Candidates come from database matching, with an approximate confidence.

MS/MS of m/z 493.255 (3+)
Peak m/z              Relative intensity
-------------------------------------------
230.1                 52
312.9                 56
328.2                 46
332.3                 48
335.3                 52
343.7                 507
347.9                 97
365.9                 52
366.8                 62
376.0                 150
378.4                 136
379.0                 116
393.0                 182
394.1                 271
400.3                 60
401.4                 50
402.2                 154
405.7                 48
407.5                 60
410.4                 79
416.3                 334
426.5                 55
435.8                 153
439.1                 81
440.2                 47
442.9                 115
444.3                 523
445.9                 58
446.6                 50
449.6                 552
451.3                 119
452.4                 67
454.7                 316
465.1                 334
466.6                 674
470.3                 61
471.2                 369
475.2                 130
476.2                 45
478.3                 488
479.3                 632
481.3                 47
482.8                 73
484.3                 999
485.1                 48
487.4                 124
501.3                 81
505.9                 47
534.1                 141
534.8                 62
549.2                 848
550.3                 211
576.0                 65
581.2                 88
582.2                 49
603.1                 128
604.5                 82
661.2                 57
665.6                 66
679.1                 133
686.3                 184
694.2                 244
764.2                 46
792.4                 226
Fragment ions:
- 549.2: y5
- 343.7: y6++
- 416.3: b6-H3PO4++
- 465.1: b6++
- 694.2: b5-H3PO4
- 792.4: b5
- 686.3: y6
- 534.1: y10++
- 679.1: b4
- 475.2: y4-NH3
- 487.4: precursor-H2O+++
- 379.0: y3
- 347.9: b5-H3PO4++
- 581.2: b4-H3PO4
- 501.3: b8-H3PO4++
- 400.3: y7++
- 661.2: b4-H2O
- 505.9: y9++
- 476.2: y4-NH3 iso1
Candidate: (tmt)-T(ph)GPNLHGLFGR - 0.99
Modifications: a TMT 6/10/11-plex tag on the N-terminus and phosphorylation on T1
Elemental formula: C60[13C]4H102N18[15N]O19P
Explained intensity: 33%
Backbone bonds with an ion: 6 of 10
Precursor neutral mass: 1476.743 Da
Residues whose order the peaks leave open: P3-N4, G7-L8, F9-R11

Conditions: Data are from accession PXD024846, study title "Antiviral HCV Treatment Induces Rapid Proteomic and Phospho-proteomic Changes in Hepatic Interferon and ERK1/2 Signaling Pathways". Derived from Homo sapiens. Conditions of this sample: material: liver biopsy; clinical group: chronic hepatitis C virus infection; treatment: before and after direct-acting antiviral therapy mixed in TMT plex. Data acquired on Orbitrap Fusion. The fragment scans are low resolution (about ±0.5 m/z).